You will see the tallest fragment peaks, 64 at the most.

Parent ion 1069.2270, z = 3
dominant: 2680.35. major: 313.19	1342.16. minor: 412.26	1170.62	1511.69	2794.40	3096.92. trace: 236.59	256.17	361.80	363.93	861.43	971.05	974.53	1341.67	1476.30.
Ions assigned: 861.43 (y9) | 974.53 (y10 +I) | 1170.62 (y12 +PV) | 2794.40 (y27) | 256.17 (b2 +(carb)-LV) | 313.19 (b3 +G) | 412.26 (b4 +V)
Peptide call: (carb)-LVGVIPEDQSVLRASNQGEPVILDATADAGK
Posterior probability: 40%
Neutral mass: 3204.659 Da

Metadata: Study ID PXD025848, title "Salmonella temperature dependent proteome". Organism(s): Salmonella enterica subsp. enterica serovar Typhimurium str. 14028S. The sample: strain: 14028s (NCTC 12023); genotype: wild type; material: whole cell lysate; treatment: growth temperature 20 °C; medium: LB medium. The enzyme used for digestion was trypsin. Instrument | Q Exactive.